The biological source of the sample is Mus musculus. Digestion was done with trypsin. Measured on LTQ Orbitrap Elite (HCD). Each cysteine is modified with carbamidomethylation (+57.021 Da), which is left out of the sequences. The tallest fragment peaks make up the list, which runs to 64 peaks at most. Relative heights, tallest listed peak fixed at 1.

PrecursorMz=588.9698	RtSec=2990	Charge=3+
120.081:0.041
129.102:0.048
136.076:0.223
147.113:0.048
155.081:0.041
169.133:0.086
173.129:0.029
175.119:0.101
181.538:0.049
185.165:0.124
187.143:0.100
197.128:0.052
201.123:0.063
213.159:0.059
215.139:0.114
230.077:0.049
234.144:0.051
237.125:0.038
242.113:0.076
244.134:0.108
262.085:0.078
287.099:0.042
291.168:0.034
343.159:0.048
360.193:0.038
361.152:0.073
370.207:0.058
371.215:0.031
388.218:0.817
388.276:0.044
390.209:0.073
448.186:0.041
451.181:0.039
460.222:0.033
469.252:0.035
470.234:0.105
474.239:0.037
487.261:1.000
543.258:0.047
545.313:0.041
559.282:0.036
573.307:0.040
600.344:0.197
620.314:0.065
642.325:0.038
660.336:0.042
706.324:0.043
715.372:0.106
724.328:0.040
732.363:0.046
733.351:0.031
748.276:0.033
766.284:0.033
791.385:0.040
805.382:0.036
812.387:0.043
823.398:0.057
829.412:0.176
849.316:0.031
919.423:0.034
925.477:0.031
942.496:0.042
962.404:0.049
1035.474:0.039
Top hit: LVGGM[Oxidation]VSYLNDLPSQR
Conf.: near certain, 99%
Calculated mass: 1763.8876 Da
Share of listed intensity explained: 53%
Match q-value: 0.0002
Stretches of unproven order: L1-V2, G3-M5, S14-Q15
Peak assignments: 175.12 -> y1, 390.21 -> y3, 487.26 -> y4, 244.13 -> y4 2+, 600.34 -> y5, 715.37 -> y6, 829.41 -> y7, 942.50 -> y8, 213.16 -> b2, 474.24 -> b5, 573.31 -> b6, 660.34 -> b7, 823.40 -> b8, 469.25 -> y4-H2O, 470.23 -> y4-NH3, 812.39 -> y7-NH3, 925.48 -> y8-NH3, 642.33 -> b7-H2O, 805.38 -> b8-H2O, 185.17 -> a2, 545.31 -> a6, 230.08 -> int(ND), 262.09 -> int(GGM[Oxidation]), 343.16 -> int(LND), 361.15 -> int(VGGM[Oxidation]), 136.08 -> imm(Y)